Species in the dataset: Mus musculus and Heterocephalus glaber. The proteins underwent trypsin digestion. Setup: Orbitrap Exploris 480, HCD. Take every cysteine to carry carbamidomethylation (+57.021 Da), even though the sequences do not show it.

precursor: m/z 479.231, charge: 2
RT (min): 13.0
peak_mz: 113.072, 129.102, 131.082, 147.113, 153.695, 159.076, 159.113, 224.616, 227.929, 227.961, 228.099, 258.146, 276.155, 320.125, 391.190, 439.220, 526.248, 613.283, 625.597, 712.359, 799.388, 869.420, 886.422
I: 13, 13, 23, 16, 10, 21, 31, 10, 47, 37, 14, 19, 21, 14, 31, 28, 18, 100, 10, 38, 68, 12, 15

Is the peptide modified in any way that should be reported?
None to report.

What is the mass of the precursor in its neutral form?
The expression (m/z − 1.00728) × 2 evaluates to 956.447 Da.

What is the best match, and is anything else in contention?
ASSVSSYEK 99%

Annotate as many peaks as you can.
613.283 = y5; 799.388 = y7; 712.359 = y6; 391.190 = y7-H2O^2; 439.220 = y3; 131.082 = a2; 159.076 = b2; 276.155 = y2; 258.146 = y2-H2O; 526.248 = y4; 147.113 = y1; 886.422 = y8; 228.099 = b3-H2O; 129.102 = y1-H2O

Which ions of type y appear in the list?
y1, y2, y3, y4, y5, y6, y7 and y8.